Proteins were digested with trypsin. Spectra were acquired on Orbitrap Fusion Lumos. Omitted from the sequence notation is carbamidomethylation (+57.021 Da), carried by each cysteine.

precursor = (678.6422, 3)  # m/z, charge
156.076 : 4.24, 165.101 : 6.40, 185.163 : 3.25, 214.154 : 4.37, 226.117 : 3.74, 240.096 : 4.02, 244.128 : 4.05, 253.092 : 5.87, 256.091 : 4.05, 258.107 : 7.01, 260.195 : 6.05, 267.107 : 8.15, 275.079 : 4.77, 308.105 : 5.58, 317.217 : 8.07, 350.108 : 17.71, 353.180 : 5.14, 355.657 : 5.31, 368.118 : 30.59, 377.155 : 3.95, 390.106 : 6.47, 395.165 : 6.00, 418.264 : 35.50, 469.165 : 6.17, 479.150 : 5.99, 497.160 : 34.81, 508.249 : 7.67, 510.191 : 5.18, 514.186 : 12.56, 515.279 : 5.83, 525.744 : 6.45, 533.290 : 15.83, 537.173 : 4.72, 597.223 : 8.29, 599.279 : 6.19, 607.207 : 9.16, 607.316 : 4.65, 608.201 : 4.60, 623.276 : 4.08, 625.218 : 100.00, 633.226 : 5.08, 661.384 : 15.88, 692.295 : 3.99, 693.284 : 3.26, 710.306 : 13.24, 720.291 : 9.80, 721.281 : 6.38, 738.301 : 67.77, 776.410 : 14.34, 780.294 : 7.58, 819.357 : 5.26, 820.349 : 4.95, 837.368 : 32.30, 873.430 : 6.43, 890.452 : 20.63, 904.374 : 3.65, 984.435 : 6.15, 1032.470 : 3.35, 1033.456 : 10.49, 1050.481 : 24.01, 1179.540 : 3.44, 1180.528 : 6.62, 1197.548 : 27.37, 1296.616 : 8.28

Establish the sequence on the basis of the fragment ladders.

Precursor neutral mass is 2032.905 Da (m/z 678.6422, charge state 3+).

Beginning at water plus a proton (19.018), read the y ions from the C-terminus:
y2 260.195: +241.177 = tentatively K + L/I, order unknown
y3 317.217: +57.022 = G
y4 418.264: +101.047 = T
y5 533.290: +115.026 = D
y6 661.384: +128.094 = K
y7 776.410: +115.026 = D
y8 890.452: +114.042 = N
y9 1050.481: +160.029 = C(+57.02)
y10 1197.548: +147.067 = F
y11 1296.616: +99.068 = V
Step from the final y ion to the whole peptide (MH+): 737.30 = unidentified residues

Starting from a proton (1.007), the b series reads from the N-terminus:
b? 368.118: +367.111 = unidentified residues
b? 497.160: +129.042 = E
b? 625.218: +128.058 = Q
b? 738.301: +113.083 = L/I
b? 837.368: +99.067 = V
b? 984.435: +147.067 = F

So far the sequence reads {367.111}EQLVFCNDKDTG{241.177}, with masses in place of the unread parts. Leu and Ile weigh the same, so both are written L.

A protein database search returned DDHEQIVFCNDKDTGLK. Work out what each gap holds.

367.111 Da is DDH, whose residues add up to 367.113.
241.177 Da is LK, whose residues add up to 241.179.
Total: 2032.916 Da calculated, 2032.905 Da from the precursor.

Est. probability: 99%
Assigned peaks: 240.096: int(EQ-H2O); 244.128: int(DK); 253.092: int(DH); 258.107: int(EQ); 260.195: y2; 267.107: int(HE); 275.079: int(CN); 308.105: int(FC); 317.217: y3; 350.108: b3-H2O; 368.118: b3; 377.155: int(HEQ-H2O); 390.106: int(CND); 395.165: int(HEQ); 418.264: y4; 469.165: a4; 479.150: b4-H2O; 497.160: b4; 508.249: int(HEQI); 510.191: int(DHEQ); 515.279: y5-H2O; 525.744: y9++; 533.290: y5; 537.173: int(FCND); 597.223: a5; 599.279: y10++; 607.207: b5-H2O; 625.218: b5; 661.384: y6; 710.306: a6; 720.291: b6-H2O; 721.281: b6-NH3; 738.301: b6; 776.410: y7; 819.357: b7-H2O; 820.349: b7-NH3; 837.368: b7; 873.430: y8-NH3; 890.452: y8; 984.435: b8; 1032.470: y9-H2O; 1033.456: y9-NH3; 1050.481: y9; 1179.540: y10-H2O; 1180.528: y10-NH3; 1197.548: y10; 1296.616: y11